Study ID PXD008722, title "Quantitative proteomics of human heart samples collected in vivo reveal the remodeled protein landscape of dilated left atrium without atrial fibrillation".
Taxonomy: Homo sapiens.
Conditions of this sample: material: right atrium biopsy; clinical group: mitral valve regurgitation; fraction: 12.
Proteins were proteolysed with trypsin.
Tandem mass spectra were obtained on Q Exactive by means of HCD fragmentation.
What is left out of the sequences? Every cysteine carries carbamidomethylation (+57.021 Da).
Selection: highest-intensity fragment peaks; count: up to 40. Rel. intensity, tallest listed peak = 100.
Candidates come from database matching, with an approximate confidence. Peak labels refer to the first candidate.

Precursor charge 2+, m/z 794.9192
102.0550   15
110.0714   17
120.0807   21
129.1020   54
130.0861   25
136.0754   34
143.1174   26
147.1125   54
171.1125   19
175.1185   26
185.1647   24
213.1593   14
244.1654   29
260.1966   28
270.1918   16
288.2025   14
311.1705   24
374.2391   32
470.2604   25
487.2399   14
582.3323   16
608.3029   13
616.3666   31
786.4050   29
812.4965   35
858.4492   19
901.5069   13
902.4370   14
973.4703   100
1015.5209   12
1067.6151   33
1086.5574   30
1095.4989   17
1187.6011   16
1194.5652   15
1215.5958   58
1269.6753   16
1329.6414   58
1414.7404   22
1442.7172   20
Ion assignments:
147.1125 y1
260.1966 y2
374.2391 y3
616.3666 y5
270.1918 b2
582.3323 b6
858.4492 b8
973.4703 b9
487.2399 b9(2+)
1086.5574 b10
1215.5958 b11
608.3029 b11(2+)
1329.6414 b12
1442.7172 b13
129.1020 y1-H2O
130.0861 y1-NH3
1187.6011 a11
786.4050 precursor-NH3(2+)
470.2604 internal-LENL
102.0550 imm. E
120.0807 imm. F
Rank 1: RIPSGAFEDLENLK
Chance of being right: 99%
Next best: n/a
Molecular formula: C70H113N19O23
Theoretical neutral mass: 1587.8257 Da
Explained intensity: 63%
Bond coverage: 8 of 13
Source protein: Peroxidasin homolog (PXDN, Q92626)
Protein positions: 100-113
Organism: Homo sapiens
Order taken from the database: R1-I2, P3-A6, F7-E8